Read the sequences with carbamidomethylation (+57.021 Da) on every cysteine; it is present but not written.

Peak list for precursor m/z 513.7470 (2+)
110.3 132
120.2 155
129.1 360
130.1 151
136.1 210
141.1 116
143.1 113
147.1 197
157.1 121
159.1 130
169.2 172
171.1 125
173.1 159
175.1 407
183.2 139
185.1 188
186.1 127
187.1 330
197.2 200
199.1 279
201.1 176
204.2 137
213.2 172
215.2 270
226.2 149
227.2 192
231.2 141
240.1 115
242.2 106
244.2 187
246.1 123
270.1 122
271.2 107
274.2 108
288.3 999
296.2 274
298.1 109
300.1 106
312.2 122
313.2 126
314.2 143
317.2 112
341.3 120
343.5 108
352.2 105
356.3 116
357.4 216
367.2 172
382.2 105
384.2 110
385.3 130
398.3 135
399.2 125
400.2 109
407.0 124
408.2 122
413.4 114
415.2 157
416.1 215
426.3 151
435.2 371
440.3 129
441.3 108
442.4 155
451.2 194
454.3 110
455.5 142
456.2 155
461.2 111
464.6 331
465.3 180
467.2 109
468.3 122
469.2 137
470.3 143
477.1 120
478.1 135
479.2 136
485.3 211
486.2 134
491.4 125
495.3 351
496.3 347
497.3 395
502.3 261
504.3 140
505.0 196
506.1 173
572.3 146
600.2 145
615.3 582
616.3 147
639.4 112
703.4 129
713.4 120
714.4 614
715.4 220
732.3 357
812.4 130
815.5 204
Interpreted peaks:
y1: 175.1
y4: 600.2
y5: 713.4
y6: 812.4
b2: 215.2
b3: 314.2
y4-H3PO4: 502.3
y5-H3PO4: 615.3
y6-H3PO4: 714.4
y7-H3PO4: 815.5
b2-H2O: 197.2
b3-H2O: 296.2
a2: 187.1
precursor-H3PO4^2: 464.6
precursor-H2O^2: 505.0
y5-H3PO4 M+1: 616.3
y6-H3PO4 M+1: 715.4
Ranking:
  LTVLS(+79.97)EER [99%]
Formula: C40H72N11O18P
Calculated monoisotopic mass: 1025.4794 Da
Matched intensity: 25%
Cleavages seen: 4 of 7
Source protein: Spectrin alpha chain, non-erythrocytic 1 (SPTAN1, Q13813)
Protein positions: 442-449
Measured neutral mass: 1025.479 Da
Residues whose order the peaks leave open: L1-T2, S5-E7

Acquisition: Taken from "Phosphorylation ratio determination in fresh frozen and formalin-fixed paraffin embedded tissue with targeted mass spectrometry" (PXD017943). The biological material was derived from Homo sapiens. Instrument for these spectra: Orbitrap Fusion Lumos. Fragment masses are of low resolution, good to about 0.5 m/z.